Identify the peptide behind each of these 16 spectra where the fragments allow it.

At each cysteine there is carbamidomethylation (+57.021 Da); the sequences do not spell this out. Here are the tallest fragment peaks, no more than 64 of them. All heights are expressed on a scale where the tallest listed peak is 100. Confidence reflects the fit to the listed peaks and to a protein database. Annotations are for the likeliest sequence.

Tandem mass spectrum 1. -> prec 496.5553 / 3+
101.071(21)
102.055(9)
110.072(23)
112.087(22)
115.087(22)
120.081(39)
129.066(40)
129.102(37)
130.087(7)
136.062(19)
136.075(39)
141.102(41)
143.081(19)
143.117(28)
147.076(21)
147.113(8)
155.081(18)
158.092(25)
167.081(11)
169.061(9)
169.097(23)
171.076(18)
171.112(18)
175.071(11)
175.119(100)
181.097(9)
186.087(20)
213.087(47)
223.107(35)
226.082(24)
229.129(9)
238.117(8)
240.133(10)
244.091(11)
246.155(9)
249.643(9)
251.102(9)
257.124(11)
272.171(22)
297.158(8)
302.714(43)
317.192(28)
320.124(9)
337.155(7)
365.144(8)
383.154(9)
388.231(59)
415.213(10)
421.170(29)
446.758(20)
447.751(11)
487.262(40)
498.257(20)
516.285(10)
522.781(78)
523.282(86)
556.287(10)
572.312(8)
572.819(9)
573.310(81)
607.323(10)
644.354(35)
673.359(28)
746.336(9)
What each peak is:
175.119,y1 +R
246.155,y2 +A
317.192,y3 +A
388.231,y4 +A
516.285,y5 +Q
573.310,y6 +G
644.354,y7 +A
251.102,b2 +SY
158.092,y1-NH3
229.129,y2-NH3
556.287,y6-NH3
320.124,b3-H3PO4
421.170,b4-H3PO4
746.336,b7-H3PO4
223.107,a2
257.124,AGQ internal
101.071,imm. Q
112.087,imm. R-NH3
136.075,imm. Y
Hits:
* SYS(ph)TPDIAGQAAAR [50%]
* SYST(ph)PDIAGQAAAR [45%]
* S(ph)YSTPDIAGQAAAR [5%]
The site of the modification is ambiguous.

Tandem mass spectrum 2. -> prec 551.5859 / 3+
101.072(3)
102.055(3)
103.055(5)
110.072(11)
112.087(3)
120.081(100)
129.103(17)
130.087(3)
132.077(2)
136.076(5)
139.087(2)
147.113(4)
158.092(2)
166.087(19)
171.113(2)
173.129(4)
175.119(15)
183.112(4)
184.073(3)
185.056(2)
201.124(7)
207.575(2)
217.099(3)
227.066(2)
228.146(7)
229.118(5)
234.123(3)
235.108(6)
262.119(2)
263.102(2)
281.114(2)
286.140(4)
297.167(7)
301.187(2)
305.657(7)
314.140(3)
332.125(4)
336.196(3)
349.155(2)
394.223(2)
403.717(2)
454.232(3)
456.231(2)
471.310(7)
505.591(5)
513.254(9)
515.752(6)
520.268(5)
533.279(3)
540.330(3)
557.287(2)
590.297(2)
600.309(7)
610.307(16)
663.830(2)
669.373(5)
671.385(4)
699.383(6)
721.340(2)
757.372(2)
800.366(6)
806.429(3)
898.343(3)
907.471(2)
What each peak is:
175.119,y1 +R
471.310,y4 +PAK
229.118,b2 +ID
158.092,y1-NH3
540.330,y5-H3PO4
669.373,y6-H3PO4
806.429,y7-H3PO4
403.717,y7-H3PO4(2+)
907.471,y8-H3PO4
454.232,y8-H3PO4(2+)
533.279,y10-H3PO4(2+)
590.297,y11-H3PO4(2+)
663.830,y12-H3PO4(2+)
721.340,y13-H3PO4(2+)
201.124,a2
234.123,FN-CO internal
235.108,DF-CO internal
262.119,FN internal
263.102,DF internal
349.155,FNS internal
102.055,imm. E
110.072,imm. H
112.087,imm. R-NH3
120.081,imm. F
Hits:
* IDFNSATHES(ph)PAKR [99%]
Residues the ladder does not order: I1-D2, F3-S10, P11-K13

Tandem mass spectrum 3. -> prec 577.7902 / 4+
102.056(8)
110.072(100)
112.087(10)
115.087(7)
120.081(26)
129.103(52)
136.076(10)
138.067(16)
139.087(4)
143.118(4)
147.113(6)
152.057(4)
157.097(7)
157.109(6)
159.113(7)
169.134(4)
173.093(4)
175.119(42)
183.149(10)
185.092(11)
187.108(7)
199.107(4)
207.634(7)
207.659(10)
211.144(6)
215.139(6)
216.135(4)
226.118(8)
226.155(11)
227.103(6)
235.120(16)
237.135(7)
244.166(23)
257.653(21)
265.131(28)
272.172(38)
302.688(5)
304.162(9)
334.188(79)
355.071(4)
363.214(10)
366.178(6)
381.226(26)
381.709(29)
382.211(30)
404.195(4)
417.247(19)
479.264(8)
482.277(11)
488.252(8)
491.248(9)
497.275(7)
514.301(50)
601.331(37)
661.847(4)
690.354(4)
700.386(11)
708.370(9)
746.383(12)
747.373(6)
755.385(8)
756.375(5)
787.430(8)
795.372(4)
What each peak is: no ion series assigned
Hits: no reliable match

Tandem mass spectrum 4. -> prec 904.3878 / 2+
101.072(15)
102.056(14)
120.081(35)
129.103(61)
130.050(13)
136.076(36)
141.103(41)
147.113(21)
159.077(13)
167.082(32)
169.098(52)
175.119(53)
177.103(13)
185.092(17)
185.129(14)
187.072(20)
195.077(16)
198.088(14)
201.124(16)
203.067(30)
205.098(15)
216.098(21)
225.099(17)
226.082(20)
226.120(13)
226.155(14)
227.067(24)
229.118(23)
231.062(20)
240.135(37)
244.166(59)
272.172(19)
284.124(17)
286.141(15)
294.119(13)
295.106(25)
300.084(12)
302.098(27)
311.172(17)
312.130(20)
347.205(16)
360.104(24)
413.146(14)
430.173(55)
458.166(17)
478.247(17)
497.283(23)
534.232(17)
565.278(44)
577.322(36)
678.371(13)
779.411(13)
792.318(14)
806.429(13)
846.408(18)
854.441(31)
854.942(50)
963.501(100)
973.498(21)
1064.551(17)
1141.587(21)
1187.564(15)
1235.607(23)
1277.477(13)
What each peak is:
175.119,y1 +R
347.205,y3 +TA
478.247,y4 +M
565.278,y5 +S
678.371,y6 +I
779.411,y7 +T
963.501,y9 +PS
1064.551,y10 +T
1235.607,y12 +GN
225.099,b2-H2O
226.082,b2-NH3
312.130,b3-H3PO4
101.072,a1
286.141,TPS internal
136.076,imm. Y
Hits:
* QNS(ph)YGNTPSTISMTAR [90%]
* QNSY(ph)GNTPSTISMTAR [10%]
The site of the modification is ambiguous.
Residues the ladder does not order: Q1-Y4, G5-N6, P8-S9, T14-A15

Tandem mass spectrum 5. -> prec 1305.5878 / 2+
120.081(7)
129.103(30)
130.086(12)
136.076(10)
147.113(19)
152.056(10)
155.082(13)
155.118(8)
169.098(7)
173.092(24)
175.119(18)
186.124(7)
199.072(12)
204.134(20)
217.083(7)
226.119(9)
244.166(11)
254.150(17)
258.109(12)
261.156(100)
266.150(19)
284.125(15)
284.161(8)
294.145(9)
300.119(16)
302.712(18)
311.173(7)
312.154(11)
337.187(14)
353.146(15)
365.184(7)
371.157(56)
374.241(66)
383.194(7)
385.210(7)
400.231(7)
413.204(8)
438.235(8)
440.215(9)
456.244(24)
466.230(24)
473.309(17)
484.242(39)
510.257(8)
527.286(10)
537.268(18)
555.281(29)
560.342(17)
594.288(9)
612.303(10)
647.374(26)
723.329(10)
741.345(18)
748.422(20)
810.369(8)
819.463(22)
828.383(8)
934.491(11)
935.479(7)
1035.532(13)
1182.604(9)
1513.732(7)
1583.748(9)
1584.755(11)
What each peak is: no ion series assigned
Hits: unidentified

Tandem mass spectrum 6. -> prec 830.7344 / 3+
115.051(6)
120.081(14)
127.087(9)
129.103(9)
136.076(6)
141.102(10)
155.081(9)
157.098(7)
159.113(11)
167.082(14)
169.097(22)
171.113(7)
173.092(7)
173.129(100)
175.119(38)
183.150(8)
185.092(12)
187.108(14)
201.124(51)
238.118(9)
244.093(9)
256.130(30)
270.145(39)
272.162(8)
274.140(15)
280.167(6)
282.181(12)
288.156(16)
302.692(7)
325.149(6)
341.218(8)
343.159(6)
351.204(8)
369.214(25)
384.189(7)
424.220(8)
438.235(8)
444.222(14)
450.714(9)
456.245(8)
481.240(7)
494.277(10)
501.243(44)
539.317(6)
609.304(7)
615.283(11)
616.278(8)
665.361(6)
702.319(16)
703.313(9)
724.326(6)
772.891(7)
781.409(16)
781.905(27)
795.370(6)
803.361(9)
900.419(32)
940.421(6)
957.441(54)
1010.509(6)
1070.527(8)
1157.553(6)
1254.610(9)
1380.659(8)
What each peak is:
175.119,y1 +R
444.222,y4 +PGD
501.243,y5 +G
615.283,y6 +N
702.319,y7 +S
803.361,y8 +T
900.419,y9 +P
450.714,y9(2+)
957.441,y10 +G
1070.527,y11 +L
1157.553,y12 +S
1254.610,y13 +P
201.124,b2 +SI
288.156,b3 +S
940.421,y10-NH3
1380.659,y15-H3PO4
270.145,b3-H2O
369.214,b4-H2O
456.245,b5-H2O
173.129,a2
127.087,GP-CO internal
141.102,PA-CO internal
155.081,GP internal
157.098,SP-CO internal
159.113,SV-CO internal
167.082,SP-H2O internal
169.097,PA internal
171.113,GL internal
185.092,SP internal
187.108,SV internal
238.118,SPA-H2O internal
256.130,SPA internal
272.162,ALS internal
274.140,SVS internal
282.181,PAL internal
343.159,GPTS internal
539.317,PALSGL internal
616.278,y6 M+1
703.313,y7 M+1
Hits:
* SISVSPALSGLGS(ph)PSLGPTSNGPGDR [80%]
* SISVSPALS(ph)GLGSPSLGPTSNGPGDR [15%]
* SISVS(ph)PALSGLGSPSLGPTSNGPGDR [5%]
The site of the modification is ambiguous.

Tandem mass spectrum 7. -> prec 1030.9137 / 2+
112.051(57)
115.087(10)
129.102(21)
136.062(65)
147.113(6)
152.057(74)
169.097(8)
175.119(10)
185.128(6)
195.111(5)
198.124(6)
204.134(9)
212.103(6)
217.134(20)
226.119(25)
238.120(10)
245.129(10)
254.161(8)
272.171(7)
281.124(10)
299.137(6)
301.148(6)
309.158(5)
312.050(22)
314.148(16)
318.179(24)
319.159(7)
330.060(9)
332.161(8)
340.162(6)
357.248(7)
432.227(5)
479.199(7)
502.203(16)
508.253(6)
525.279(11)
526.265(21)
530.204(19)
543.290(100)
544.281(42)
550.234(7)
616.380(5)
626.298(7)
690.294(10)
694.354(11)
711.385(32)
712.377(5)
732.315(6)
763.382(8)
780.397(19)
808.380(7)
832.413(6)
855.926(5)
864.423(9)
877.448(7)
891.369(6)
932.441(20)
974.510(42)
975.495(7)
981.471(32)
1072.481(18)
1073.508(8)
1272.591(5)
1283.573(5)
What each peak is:
147.113,y1 +K
204.134,y2 +G
318.179,y3 +N
543.290,y5 +PQ
711.385,y7 +PA
1072.481,y10 +PPS(ph)
299.137,b3 +NSP
129.102,y1-H2O
301.148,y3-NH3
526.265,y5-NH3
694.354,y7-NH3
780.397,y8-H3PO4
877.448,y9-H3PO4
974.510,y10-H3PO4
1283.573,y13-H3PO4
281.124,b3-H2O
891.369,b9-H3PO4
314.148,SPF-H2O internal
332.161,SPF internal
340.162,PQN internal
479.199,PFSM(ox) internal
508.253,PAPQN internal
530.204,PPS(ph)PA internal
550.234,PFSM(ox)A internal
712.377,y7 M+1
Hits:
* NSPFSM(ox)AS(ph)APPS(ph)PAPQNGK [70%]
* NS(ph)PFSM(ox)ASAPPS(ph)PAPQNGK [15%]
* NSPFS(ph)M(ox)ASAPPS(ph)PAPQNGK [10%]
The site of the modification is ambiguous.

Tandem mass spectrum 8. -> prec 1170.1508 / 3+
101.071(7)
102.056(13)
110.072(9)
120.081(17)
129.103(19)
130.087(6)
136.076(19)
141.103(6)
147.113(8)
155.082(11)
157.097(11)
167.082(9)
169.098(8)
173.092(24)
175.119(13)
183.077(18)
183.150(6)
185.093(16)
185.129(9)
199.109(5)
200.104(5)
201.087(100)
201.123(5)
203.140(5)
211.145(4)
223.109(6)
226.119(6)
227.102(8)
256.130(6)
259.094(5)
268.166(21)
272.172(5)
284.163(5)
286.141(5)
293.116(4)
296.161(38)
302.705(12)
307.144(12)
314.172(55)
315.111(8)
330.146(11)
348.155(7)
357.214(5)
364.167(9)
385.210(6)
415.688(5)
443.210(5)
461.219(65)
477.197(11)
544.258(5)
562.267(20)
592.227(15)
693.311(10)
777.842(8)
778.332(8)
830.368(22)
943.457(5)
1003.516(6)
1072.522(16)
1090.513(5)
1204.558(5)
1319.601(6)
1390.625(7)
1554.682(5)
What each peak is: no ion series assigned
Hits: no reliable match

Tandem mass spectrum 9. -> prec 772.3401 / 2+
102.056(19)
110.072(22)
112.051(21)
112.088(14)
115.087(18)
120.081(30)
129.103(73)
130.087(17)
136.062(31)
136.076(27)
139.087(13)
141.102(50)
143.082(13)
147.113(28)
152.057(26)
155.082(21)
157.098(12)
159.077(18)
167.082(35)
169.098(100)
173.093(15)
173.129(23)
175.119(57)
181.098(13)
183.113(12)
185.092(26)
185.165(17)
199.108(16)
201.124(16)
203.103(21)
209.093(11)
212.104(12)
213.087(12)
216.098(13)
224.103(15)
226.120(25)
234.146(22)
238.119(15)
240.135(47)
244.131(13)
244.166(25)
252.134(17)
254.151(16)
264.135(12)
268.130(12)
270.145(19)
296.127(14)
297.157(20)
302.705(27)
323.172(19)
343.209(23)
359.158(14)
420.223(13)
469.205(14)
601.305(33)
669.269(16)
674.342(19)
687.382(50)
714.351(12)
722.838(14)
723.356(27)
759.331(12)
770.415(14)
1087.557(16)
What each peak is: no ion series assigned
Hits: no peptide assigned

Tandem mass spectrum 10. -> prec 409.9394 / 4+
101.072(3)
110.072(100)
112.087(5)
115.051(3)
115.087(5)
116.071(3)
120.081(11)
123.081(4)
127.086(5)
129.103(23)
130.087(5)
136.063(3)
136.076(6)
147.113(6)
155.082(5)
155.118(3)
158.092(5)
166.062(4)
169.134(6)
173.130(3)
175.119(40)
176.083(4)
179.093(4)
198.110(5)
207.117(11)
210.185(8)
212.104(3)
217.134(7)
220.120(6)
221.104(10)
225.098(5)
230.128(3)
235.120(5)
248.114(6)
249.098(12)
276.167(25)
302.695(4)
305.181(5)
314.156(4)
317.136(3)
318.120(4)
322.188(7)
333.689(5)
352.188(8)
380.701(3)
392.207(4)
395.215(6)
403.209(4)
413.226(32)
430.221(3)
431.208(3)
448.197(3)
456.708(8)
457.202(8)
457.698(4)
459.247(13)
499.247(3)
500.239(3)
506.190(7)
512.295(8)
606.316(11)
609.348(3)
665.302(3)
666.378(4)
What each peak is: no ion series assigned
Hits: none found

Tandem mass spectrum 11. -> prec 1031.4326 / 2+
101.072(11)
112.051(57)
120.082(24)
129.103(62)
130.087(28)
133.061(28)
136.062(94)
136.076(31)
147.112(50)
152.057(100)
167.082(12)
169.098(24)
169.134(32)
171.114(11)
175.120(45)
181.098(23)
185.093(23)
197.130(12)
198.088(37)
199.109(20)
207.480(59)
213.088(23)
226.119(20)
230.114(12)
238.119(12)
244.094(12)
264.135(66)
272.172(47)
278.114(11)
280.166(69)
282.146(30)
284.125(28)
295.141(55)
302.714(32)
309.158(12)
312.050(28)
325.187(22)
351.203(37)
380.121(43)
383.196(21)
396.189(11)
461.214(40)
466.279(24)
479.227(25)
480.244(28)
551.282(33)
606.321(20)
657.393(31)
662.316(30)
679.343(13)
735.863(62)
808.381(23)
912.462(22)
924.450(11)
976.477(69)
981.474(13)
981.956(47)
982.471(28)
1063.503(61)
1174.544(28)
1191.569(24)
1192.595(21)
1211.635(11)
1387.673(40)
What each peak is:
147.112,y1 +K
351.203,y3 +GF
480.244,y4 +E
551.282,y5 +A
679.343,y6 +Q
808.381,y7 +E
976.477,y9 +PA
1063.503,y10 +S
1191.569,y11 +Q
1387.673,y13 +PV
129.103,y1-H2O
130.087,y1-NH3
662.316,y6-NH3
1174.544,y11-NH3
735.863,y14-H3PO4(2+)
198.088,b2-H3PO4
295.141,b3-H3PO4
396.189,b4-H3PO4
325.187,PVQ internal
380.121,PTT(ph) internal
101.072,imm. Q
120.082,imm. F
Hits:
* S(ph)QPTT(ph)PVQSPAEQAEGFK [95%]
Residues the ladder does not order: S1-T5, P6-V7, P10-A11, G16-F17

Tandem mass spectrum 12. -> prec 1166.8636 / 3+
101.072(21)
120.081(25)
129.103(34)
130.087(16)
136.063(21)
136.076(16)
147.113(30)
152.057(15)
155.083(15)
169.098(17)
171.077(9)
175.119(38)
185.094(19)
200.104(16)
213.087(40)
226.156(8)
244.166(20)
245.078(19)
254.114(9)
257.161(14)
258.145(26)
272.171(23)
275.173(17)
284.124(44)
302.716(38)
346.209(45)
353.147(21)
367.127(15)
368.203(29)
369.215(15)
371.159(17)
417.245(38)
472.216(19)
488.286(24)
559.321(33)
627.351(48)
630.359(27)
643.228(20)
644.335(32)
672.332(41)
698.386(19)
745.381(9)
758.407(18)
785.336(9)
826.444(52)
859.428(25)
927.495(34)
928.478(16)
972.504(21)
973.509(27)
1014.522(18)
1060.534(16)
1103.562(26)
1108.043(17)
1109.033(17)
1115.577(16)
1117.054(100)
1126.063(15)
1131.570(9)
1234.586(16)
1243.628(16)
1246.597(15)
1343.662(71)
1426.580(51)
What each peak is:
147.113,y1 +K
275.173,y2 +Q
346.209,y3 +A
417.245,y4 +A
488.286,y5 +A
559.321,y6 +A
630.359,y7 +A
758.407,y8 +Q
973.509,y10 +SQ
1060.534,y11 +S
1131.570,y12 +A
1246.597,y13 +D
1343.662,y14 +P
672.332,y14(2+)
627.351,b5
698.386,b6 +A
826.444,b7 +Q
927.495,b8 +T
1014.522,b9 +S
1115.577,b10 +T
1243.628,b11 +Q
129.103,y1-H2O
130.087,y1-NH3
257.161,y2-H2O
258.145,y2-NH3
169.098,AP internal
185.094,PD-CO internal
200.104,AQ internal
213.087,PD internal
245.078,DE internal
284.124,APD internal
371.159,PDAS internal
101.072,imm. Q
Hits:
* RLELDAQTSTQES(ph)ADEDLAPDASSQQAAAAAQK isolated at M+2 [98%]
Residues the ladder does not order: R1-D5, E12-A19, S24-Q25

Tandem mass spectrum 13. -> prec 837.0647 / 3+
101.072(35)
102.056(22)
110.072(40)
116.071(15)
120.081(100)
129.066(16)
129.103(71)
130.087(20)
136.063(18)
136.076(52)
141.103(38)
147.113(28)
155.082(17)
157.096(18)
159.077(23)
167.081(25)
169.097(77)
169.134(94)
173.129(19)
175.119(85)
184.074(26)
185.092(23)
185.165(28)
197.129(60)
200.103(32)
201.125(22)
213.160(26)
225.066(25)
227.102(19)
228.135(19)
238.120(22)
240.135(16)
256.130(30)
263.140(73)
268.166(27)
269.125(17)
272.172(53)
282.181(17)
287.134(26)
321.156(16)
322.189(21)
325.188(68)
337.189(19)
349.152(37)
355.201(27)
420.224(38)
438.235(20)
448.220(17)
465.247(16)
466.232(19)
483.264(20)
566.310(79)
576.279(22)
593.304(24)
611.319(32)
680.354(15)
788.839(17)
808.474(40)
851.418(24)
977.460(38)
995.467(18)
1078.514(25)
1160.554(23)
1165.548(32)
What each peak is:
175.119,y1 +R
322.189,y2 +F
566.310,y4 +PF
680.354,y5 +N
851.418,y7 +GN
200.103,b2 +QA
287.134,b3 +S
611.319,b6 +PVQ
977.460,y9-H3PO4
1078.514,y10-H3PO4
1165.548,y11-H3PO4
269.125,b3-H2O
465.247,b5-H2O
466.232,b5-NH3
593.304,b6-H2O
101.072,a1
238.120,ASP-H2O internal
256.130,ASP internal
268.166,PVA internal
282.181,PAL internal
325.188,PVQ internal
355.201,ASPV internal
120.081,imm. F
Hits:
* QASPVQPVASPALSTGS(ph)GNNPFFR [70%]
* QASPVQPVASPALST(ph)GSGNNPFFR [15%]
* QASPVQPVASPALS(ph)TGSGNNPFFR [5%]
The site of the modification is ambiguous.

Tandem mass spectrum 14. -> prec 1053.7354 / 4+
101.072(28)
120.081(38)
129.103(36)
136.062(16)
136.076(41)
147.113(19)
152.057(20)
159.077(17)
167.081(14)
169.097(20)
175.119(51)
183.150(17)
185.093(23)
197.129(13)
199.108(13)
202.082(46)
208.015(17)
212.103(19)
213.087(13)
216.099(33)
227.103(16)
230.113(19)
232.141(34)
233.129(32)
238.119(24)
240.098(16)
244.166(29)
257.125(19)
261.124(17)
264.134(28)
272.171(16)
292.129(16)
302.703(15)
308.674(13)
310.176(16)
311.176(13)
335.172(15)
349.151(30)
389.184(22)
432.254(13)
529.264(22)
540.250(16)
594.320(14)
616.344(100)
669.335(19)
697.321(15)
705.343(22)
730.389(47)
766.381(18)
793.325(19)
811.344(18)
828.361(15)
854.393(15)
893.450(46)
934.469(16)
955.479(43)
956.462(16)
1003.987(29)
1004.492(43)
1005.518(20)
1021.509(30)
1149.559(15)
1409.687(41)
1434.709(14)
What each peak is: no ion series assigned
Hits: no peptide assigned

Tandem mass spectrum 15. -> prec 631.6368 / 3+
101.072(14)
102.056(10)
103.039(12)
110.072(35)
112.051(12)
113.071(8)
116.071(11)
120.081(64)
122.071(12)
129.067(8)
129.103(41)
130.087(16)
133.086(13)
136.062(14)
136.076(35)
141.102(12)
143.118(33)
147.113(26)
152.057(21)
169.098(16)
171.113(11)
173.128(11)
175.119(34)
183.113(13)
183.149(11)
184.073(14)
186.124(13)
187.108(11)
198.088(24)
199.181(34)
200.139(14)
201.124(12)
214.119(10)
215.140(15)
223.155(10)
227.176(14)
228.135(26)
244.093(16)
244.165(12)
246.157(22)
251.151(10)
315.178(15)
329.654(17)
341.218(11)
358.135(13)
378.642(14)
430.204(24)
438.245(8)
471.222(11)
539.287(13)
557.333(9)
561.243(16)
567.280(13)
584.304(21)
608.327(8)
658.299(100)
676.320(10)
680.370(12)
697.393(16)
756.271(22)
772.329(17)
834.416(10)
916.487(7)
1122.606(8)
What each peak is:
175.119,y1 +R
246.157,y2 +A
756.271,y6
378.642,y6(2+)
227.176,b2 +LL
584.304,b5 +DQN
697.393,b6 +L
315.178,y3-H3PO4
430.204,y4-H3PO4
561.243,y5-H3PO4
658.299,y6-H3PO4
329.654,y6-H3PO4(2+)
567.280,b5-NH3
199.181,a2
341.218,NLL internal
358.135,DQN internal
471.222,LDQN internal
101.072,imm. Q
Hits:
* LLDQNLLNVNPMDS(ph)AR [99%]
Residues the ladder does not order: D3-N5, L7-N10, P11-S14

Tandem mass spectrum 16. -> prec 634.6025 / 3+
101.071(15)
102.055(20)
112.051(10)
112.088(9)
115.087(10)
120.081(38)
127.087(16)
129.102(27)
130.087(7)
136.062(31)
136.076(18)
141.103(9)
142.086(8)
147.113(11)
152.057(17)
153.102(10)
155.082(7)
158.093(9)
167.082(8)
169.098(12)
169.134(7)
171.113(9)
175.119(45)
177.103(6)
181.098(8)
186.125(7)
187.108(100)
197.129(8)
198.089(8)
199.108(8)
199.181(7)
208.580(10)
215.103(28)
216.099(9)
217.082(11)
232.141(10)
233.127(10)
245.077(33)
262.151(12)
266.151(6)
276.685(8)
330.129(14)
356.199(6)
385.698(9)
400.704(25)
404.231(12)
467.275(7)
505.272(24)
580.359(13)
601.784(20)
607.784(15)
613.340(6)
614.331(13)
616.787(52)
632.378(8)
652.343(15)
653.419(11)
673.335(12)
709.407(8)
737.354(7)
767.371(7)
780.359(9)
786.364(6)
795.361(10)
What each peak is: no ion series assigned
Hits: none found

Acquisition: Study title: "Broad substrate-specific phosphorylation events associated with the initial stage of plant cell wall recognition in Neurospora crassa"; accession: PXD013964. The specimen is from Neurospora crassa. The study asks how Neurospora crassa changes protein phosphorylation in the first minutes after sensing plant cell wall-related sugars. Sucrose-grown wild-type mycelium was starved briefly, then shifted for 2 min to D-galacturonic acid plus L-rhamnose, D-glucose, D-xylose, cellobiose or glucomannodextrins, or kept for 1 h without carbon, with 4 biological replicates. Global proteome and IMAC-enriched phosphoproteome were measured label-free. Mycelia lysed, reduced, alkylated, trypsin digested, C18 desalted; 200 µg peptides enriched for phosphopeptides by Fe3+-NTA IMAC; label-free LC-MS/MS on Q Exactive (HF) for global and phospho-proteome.